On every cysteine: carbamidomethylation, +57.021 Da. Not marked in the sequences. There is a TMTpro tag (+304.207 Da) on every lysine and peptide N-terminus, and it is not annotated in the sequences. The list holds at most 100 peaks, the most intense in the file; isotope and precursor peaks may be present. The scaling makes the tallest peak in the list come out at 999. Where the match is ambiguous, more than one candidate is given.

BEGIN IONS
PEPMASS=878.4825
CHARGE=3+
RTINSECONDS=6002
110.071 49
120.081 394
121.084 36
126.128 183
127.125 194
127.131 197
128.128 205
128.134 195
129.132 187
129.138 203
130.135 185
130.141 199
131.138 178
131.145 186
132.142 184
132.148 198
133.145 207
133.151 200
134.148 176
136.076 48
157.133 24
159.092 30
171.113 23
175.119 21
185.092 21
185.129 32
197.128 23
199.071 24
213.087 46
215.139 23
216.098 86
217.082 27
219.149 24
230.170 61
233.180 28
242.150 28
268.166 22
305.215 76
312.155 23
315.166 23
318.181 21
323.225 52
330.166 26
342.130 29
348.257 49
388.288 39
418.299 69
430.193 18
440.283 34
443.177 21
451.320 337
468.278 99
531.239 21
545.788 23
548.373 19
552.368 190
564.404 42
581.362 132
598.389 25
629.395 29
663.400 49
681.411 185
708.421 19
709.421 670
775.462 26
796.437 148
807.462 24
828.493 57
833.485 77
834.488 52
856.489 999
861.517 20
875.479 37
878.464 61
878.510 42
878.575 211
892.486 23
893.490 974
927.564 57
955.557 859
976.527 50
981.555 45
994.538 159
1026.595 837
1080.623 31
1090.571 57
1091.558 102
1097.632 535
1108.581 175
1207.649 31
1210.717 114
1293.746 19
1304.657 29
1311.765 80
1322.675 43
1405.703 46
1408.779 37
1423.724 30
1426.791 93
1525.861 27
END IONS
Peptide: YLQFVAALTDVNTPDETK, probability 99%
Elemental formula: C107[13C]14H191N23[15N]4O37 | Protein's organism: Rattus norvegicus | Order not shown by the fragments: none
Ion assignments:
ion	m/z
y1 +K	451.320
y2 +T	552.368
y3 +E	681.411
y4 +D	796.437
y5 +P	893.490
y6 +T	994.538
y7 +N	1108.581
y8 +V	1207.649
y9 +D	1322.675
y10 +T	1423.724
b1 +Y	468.278
b2 +L	581.362
b3 +Q	709.421
b4 +F	856.489
b5 +V	955.557
b6 +A	1026.595
b7 +A	1097.632
b8 +L	1210.717
b9 +T	1311.765
b10 +D	1426.791
b11 +V	1525.861
y3-H2O	663.400
y5-H2O	875.479
y6-H2O	976.527
y7-H2O	1090.571
y7-NH3	1091.558
y7-H2O 2+	545.788
y9-H2O	1304.657
y10-H2O	1405.703
b9-H2O	1293.746
b10-H2O	1408.779
a1	440.283
a4	828.493
a5	927.564
AL-CO internal	157.133
VA internal	171.113
PD-CO internal	185.092
AL internal	185.129
LT-H2O internal	197.128
TD-H2O internal	199.071
PD internal	213.087
LT internal	215.139
NT internal	216.098
TD internal	217.082
LQ internal	242.150
LTD-H2O internal	312.155
VNT internal	315.166
FVA internal	318.181
LTD internal	330.166
PDE internal	342.130
TDVN internal	430.193
TPDE internal	443.177
imm F	120.081
imm Y	136.076
intact tag	305.215
reporter ion	126.128
reporter ion	127.125
reporter ion	127.131
reporter ion	128.128
reporter ion	128.134
reporter ion	129.132
reporter ion	129.138
reporter ion	130.135
reporter ion	130.141
reporter ion	131.138
reporter ion	131.145
reporter ion	132.142
reporter ion	132.148
reporter ion	133.145
reporter ion	133.151
reporter ion	134.148
imm F isotope	121.084

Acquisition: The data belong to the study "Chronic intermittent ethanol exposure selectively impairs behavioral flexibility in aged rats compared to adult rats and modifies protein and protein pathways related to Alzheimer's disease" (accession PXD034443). Origin (species): Rattus norvegicus. Conditions of this sample: material: hippocampus; time: young adult (8 weeks old at start); tmt mix: ethanol gavage and water gavage rats; fraction: 12. The proteins were cleaved with trypsin. The experiment used Q Exactive HF as its mass spectrometer.